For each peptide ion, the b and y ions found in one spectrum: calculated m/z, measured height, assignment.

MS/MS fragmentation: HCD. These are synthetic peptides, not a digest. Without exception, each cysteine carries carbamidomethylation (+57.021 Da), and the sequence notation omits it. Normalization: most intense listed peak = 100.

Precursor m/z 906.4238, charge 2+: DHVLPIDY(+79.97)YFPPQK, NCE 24
253.093: 31 <b2>; 352.162: 77 <b3>; 372.224: 2 <y3>; 465.246: 77 <b4>; 469.277: 37 <y4>; 616.345: 2 <y5>
674.305: 5 <y10++>; 675.382: 2 <b6>; 730.847: 4 <y11++>; 790.409: 4 <b7>; 848.910: 11 <y13++>; 1022.438: 8 <y7>
1137.465: 6 <y8>; 1250.549: 2 <y9>; 1343.571: 20 <b10>; 1347.602: 100 <y10>; 1440.624: 2 <b11>; 1460.686: 36 <y11>
1559.755: 8 <y12>

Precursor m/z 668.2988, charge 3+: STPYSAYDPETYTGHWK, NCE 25
147.113: 9 <y1>; 189.087: 47 <b2>; 333.192: 12 <y2>; 396.195: 6 <y6++>; 446.719: 19 <y7++>; 470.251: 6 <y3>
527.273: 16 <y4>; 559.767: 81 <y9++>; 617.280: 12 <y10++>; 628.320: 25 <y5>; 698.812: 12 <y11++>; 734.331: 16 <y12++>
777.847: 78 <y13++>; 791.383: 25 <y6>; 859.378: 28 <y14++>; 892.431: 34 <y7>; 907.905: 100 <y15++>; 1021.474: 6 <y8>
1118.526: 41 <y9>; 1233.553: 9 <y10>; 1396.617: 6 <y11>

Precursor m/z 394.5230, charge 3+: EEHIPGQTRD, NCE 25
134.045: 3 <y1>; 196.100: 4 <y3++>; 260.130: 4 <y4++>; 290.146: 10 <y2>; 332.158: 4 <b6++>; 337.167: 48 <y6++>
391.194: 100 <y3>; 393.709: 1 <y7++>; 396.151: 52 <b3>; 462.238: 1 <y8++>; 509.235: 25 <b4>; 519.252: 53 <y4>
526.760: 3 <y9++>; 576.274: 47 <y5>; 663.310: 9 <b6>; 673.326: 24 <y6>

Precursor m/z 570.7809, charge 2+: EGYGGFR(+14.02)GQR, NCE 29
175.119: 24 <y1>; 187.071: 5 <b2>; 303.178: 3 <y2>; 339.196: 1 <y5++>; 350.135: 2 <b3>; 360.199: 16 <y3>
367.706: 3 <y6++>; 396.217: 4 <y7++>; 407.156: 1 <b4>; 477.749: 5 <y8++>; 506.260: 100 <y9++>; 781.363: 3 <b7>
791.427: 2 <y7>; 838.384: 1 <b8>; 966.443: 17 <b9>

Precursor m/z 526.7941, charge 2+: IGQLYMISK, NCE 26
147.113: 5 <y1>; 171.113: 19 <b2>; 234.145: 20 <y2>; 299.171: 40 <b3>; 321.170: 3 <y5++>; 347.229: 12 <y3>
412.255: 5 <b4>; 441.741: 13 <y7++>; 470.252: 2 <y8++>; 478.269: 21 <y4>; 575.319: 3 <b5>; 641.333: 52 <y5>
706.359: 6 <b6>; 754.417: 55 <y6>; 819.443: 2 <b7>; 882.475: 23 <y7>; 939.497: 100 <y8>

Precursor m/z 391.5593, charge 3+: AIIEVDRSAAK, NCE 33
147.113: 53 <y1>; 185.128: 29 <b2>; 218.150: 16 <y2>; 266.664: 4 <y5++>; 289.187: 4 <y3>; 298.213: 1 <b3>
324.177: 2 <y6++>; 373.711: 25 <y7++>; 376.219: 7 <y4>; 438.233: 46 <y8++>; 494.775: 49 <y9++>; 532.320: 27 <y5>
551.317: 3 <y10++>; 647.347: 36 <y6>; 746.416: 99 <y7>; 875.458: 100 <y8>; 988.542: 3 <y9>

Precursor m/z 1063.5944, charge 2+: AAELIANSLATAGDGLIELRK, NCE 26
385.208: 67 <b4>; 498.292: 33 <b5>; 828.530: 100 <y7>; 1000.579: 67 <y9>; 1055.573: 100 <b11>; 1071.616: 33 <y10>
1172.663: 67 <y11>; 1243.700: 67 <y12>